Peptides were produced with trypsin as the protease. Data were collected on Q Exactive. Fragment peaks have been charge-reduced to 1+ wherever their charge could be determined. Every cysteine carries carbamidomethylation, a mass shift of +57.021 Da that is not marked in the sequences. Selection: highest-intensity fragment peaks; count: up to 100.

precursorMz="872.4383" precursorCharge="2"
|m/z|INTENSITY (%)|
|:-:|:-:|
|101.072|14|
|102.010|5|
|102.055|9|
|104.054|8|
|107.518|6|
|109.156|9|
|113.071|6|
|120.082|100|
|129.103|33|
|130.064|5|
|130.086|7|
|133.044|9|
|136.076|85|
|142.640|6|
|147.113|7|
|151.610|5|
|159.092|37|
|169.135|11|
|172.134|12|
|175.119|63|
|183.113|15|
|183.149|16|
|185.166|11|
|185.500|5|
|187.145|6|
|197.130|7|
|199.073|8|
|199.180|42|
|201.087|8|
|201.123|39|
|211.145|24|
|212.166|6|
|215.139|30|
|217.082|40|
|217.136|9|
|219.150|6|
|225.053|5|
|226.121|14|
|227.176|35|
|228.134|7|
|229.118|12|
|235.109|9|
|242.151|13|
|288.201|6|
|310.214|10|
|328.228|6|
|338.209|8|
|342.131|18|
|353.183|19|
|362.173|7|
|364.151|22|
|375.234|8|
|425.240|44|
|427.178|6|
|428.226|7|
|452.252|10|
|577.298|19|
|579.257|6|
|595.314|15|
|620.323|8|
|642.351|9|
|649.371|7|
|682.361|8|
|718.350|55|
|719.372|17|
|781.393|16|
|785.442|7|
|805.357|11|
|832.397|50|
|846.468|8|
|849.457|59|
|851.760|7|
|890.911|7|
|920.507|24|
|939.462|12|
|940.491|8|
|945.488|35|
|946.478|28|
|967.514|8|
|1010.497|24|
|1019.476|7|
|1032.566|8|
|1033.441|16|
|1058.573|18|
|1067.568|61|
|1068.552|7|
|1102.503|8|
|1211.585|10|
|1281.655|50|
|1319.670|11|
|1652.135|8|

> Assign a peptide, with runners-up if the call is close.
(pyro)-QILSCTLLNPMDSLR
Est. probability: 99%
Other candidates: none

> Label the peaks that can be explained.
y1 (175.119), y6 (718.350), y7 (832.397), b4 (425.240), y8 (945.488), y9 (1058.573), b7-18 (781.393), imm(Q) (101.072), y11 (1319.670), a3 (310.214), imm(C(cam)) (133.044), imm(M) (104.054), b3 (338.209), y3 (375.234), a2 (197.130), y2 (288.201)

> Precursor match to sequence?
The error is -4.3 ppm relative to the theoretical m/z of 872.4420.

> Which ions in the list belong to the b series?
b3 and b4.